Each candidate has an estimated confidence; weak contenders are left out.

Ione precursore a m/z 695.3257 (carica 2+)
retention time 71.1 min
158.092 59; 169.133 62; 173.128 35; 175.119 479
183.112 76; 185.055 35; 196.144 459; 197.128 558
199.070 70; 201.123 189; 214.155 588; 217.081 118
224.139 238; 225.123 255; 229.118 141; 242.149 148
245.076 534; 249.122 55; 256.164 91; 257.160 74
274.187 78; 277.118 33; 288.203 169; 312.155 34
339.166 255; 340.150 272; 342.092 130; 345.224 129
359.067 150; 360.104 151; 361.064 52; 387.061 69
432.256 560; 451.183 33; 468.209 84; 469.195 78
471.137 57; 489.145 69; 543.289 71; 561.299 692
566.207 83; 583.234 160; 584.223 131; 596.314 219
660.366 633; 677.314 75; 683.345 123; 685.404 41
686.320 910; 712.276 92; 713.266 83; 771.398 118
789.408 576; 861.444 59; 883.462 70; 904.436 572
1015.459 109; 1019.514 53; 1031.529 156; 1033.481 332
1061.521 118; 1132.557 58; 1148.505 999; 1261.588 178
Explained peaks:
m/z 158.092: y1-NH3
m/z 175.119: y1
m/z 199.070: internal ES-H2O
m/z 201.123: internal LD-CO
m/z 214.155: a2
m/z 217.081: internal ES
m/z 224.139: b2-H2O
m/z 225.123: b2-NH3
m/z 229.118: internal LD
m/z 242.149: b2
m/z 245.076: internal DE
m/z 257.160: y2-NH3
m/z 274.187: y2
m/z 339.166: b3-H2O
m/z 340.150: b3-NH3
m/z 342.092: internal DED-H2O
m/z 345.224: y3
m/z 360.104: internal DED
m/z 432.256: y4
m/z 468.209: b4-H2O
m/z 469.195: b4-NH3
m/z 489.145: internal DEDE
m/z 543.289: y5-H2O
m/z 561.299: y5
m/z 583.234: b5-H2O
m/z 584.223: b5-NH3
m/z 660.366: y6
m/z 686.320: parent-H2O²⁺
m/z 712.276: b6-H2O
m/z 713.266: b6-NH3
m/z 771.398: y7-H2O
m/z 789.408: y7
m/z 904.436: y8
m/z 1015.459: y9-H2O
m/z 1033.481: y9
m/z 1148.505: y10
m/z 1261.588: y11
Matches:
1. QLDEDEVESAVR	0.99
Calculated mass: 1388.6420 Da
Mass error: -3.7 ppm
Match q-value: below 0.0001
Measured neutral mass: 1388.637 Da
Residues the ladder does not order: none

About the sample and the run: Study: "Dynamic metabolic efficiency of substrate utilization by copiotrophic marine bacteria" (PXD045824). Species listed for the study: Alteromonas macleodii and Ruegeria pomeroyi DSS-3. The sample: strain: DSS-3; material: cells; medium: acetate. Digestion was done with trypsin. The peptides were measured on Orbitrap Fusion.